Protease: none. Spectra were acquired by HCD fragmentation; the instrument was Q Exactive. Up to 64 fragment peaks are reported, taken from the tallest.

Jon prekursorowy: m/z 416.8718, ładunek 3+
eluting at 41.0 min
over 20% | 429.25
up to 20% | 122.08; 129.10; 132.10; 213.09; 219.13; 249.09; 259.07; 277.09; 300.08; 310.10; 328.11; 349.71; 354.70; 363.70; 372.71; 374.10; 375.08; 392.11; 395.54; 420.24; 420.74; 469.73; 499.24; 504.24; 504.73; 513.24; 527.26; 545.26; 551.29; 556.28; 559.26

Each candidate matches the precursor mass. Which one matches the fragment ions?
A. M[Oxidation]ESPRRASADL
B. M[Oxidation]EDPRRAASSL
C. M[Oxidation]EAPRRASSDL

(B)
A count of matched b and y ions gives 4 for A, 6 for B and 4 for C.

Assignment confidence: 99%
Fragment annotation:
| m/z | ion |
|---|---|
| 132.10 | y1 |
| 219.13 | y2 |
| 429.25 | y8^2+ |
| 277.09 | b2 |
| 392.11 | b3 |
| 559.26 | b10^2+ |
| 420.24 | y8-H2O^2+ |
| 420.74 | y8-NH3^2+ |
| 213.09 | b2-CH4SO |
| 259.07 | b2-H2O |
| 328.11 | b3-CH4SO |
| 374.10 | b3-H2O |
| 249.09 | a2 |
| 395.54 | precursor-CH4SO^3+ |